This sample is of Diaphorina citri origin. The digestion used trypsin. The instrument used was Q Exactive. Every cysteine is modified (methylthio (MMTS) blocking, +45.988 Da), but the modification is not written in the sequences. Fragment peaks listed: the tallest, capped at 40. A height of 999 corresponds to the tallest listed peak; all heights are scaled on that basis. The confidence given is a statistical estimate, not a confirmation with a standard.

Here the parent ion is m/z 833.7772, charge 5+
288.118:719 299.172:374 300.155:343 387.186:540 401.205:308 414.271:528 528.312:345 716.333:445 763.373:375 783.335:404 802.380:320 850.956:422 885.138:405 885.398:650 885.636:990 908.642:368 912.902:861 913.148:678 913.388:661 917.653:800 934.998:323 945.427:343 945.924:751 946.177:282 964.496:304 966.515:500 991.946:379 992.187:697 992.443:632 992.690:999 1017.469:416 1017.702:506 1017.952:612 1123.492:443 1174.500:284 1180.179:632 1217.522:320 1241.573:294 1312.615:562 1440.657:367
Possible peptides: {"VTGEIQGLEEGNHGFHIHEFGDNTN(deam)GCTSAGPHFNPLGK": "45%", "VTGEIQGLEEGN(deam)HGFHIHEFGDNTNGCTSAGPHFNPLGK": "5%", "VTGEIQGLEEGNHGFHIHEFGDN(deam)TNGCTSAGPHFNPLGK": "5%"}
Peak identities (top candidate):
387.186,b4
414.271,y4
528.312,y5
716.333,y14++
966.515,y9